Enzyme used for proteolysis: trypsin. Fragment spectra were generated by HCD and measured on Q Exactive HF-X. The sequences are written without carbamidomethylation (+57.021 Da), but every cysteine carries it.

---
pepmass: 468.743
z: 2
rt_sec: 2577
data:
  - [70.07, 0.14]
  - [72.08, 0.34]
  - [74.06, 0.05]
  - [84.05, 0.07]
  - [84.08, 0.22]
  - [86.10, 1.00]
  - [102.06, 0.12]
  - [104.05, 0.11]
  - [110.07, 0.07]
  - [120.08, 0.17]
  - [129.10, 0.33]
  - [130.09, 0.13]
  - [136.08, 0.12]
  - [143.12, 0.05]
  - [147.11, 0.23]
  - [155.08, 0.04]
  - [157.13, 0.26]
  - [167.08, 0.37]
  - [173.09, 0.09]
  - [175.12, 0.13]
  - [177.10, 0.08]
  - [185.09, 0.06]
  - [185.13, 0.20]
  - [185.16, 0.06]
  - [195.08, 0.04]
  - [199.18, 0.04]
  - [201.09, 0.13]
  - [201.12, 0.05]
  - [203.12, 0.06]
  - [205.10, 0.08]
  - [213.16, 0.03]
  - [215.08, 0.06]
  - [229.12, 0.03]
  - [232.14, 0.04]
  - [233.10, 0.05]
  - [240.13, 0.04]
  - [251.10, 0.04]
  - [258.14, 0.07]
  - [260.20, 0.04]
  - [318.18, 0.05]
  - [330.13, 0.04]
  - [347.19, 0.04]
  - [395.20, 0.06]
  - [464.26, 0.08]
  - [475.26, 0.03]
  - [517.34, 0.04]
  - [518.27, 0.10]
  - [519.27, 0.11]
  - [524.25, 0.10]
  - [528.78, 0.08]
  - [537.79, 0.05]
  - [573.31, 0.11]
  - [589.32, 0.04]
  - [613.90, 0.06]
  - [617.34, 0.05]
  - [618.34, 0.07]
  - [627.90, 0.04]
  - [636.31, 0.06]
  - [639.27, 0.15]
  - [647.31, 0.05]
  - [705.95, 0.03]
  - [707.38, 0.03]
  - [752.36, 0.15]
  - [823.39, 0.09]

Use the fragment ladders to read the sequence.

The precursor is at m/z 468.743, its charge is 2+, and its neutral mass is 935.471 Da.

Stepping through the y ions from the C-terminus, beginning from water plus a proton (19.018):
y1 175.12: +156.10 = R
y2 232.14: +57.02 = G
y3 395.20: +163.06 = Y
y4 524.25: +129.05 = E
y5 639.27: +115.02 = D
y6 752.36: +113.09 = L/I
y7 823.39: +71.03 = A
Remaining mass between the last y ion and MH+: 113.09 = L/I

The peptide matched here is IALDEYGR; its mass is calculated as 935.471 Da. Note that the steps do not separate L from I.

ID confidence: secure
Assignments: 84.05 (imm(E-H2O)); 86.10 (imm(L/I)); 102.06 (imm(E)); 136.08 (imm(Y)); 157.13 (a2); 175.12 (y1); 185.13 (b2); 232.14 (y2); 395.20 (y3); 524.25 (y4); 639.27 (y5); 752.36 (y6); 823.39 (y7)